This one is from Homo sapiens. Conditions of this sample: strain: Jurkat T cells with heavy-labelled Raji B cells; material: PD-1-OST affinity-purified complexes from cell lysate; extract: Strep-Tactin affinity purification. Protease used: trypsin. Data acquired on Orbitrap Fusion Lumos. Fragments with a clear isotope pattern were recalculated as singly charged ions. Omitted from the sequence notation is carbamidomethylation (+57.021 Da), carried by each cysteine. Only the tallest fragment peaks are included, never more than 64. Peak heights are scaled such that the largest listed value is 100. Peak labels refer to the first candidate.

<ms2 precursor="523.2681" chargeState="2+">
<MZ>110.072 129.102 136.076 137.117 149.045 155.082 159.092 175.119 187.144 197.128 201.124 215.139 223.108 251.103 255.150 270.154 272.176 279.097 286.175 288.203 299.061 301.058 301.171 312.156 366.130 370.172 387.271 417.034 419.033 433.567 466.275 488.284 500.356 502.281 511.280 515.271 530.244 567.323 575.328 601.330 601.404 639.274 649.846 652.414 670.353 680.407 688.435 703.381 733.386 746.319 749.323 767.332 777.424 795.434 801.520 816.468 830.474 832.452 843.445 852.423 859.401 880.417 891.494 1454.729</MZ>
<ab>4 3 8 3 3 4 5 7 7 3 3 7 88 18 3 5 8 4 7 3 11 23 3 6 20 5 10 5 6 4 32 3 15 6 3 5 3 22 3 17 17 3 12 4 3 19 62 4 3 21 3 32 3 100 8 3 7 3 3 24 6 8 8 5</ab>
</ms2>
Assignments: 136.076 [Y immonium], 137.117 [y1-H2O], 187.144 [internal-LT-CO], 197.128 [internal-PV], 215.139 [internal-LT], 223.108 [a2], 251.103 [b2], 270.154 [y2], 279.097 [internal-YD], 312.156 [internal-PVD], 366.130 [b3], 466.275 [y4], 567.323 [y5], 680.407 [y6], 777.424 [y7-H2O], 795.434 [y7]
Peptide call: SYDLTPVDK(+8) (prob. 0.99)
Elemental formula: C40[13C]6H72N8[15N]2O17 | Theoretical neutral mass: 1044.5219 Da | Precursor error: -0.2 ppm | Explained intensity: 46% | Bonds covered: 5 of 8 | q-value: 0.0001 | Protein match: Sec1 family domain-containing protein 1 (SCFD1, Q8WVM8) | Location: 316-324 | Protein's organism: Homo sapiens | Measured neutral mass: 1044.522 Da